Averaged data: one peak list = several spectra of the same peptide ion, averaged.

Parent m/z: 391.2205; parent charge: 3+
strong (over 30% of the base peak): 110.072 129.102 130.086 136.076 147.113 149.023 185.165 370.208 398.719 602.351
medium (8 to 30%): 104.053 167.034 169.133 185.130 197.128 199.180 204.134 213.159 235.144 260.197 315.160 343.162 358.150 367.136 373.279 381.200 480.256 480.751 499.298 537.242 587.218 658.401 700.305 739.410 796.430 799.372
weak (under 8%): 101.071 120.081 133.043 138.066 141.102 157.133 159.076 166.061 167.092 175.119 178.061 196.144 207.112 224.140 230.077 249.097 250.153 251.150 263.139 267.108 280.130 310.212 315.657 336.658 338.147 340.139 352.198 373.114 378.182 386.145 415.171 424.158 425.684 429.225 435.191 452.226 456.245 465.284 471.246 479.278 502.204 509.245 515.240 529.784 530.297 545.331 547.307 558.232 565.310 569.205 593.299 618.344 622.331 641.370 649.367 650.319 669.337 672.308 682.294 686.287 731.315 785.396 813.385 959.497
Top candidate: LVYGHGGDLLK, very strong, 99%
Monoisotopic mass: 1170.6397 Da
Order taken from the database: G7-D8
Explained peaks: 147.113 = y_1, 260.197 = y_2, 373.279 = y_3, 545.331 = y_5, 602.351 = y_6, 739.410 = y_7, 370.208 = y_7^2, 796.430 = y_8, 398.719 = y_8^2, 959.497 = y_9, 480.256 = y_9^2, 529.784 = y_10^2, 213.159 = b_2, 799.372 = b_8, 129.102 = y_1-H2O, 130.086 = y_1-NH3, 471.246 = y_9-H2O^2, 185.165 = a_2, 230.077 = internal GGD, 235.144 = internal VY-CO, 263.139 = internal VY, 343.162 = internal GGDL, 358.150 = internal YGH, 367.136 = internal HGGD, 415.171 = internal YGHG, 110.072 = immonium H, 136.076 = immonium Y, 480.751 = y_9^2 13C

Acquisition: Sample from Escherichia coli. The experiment used HCD for fragmentation.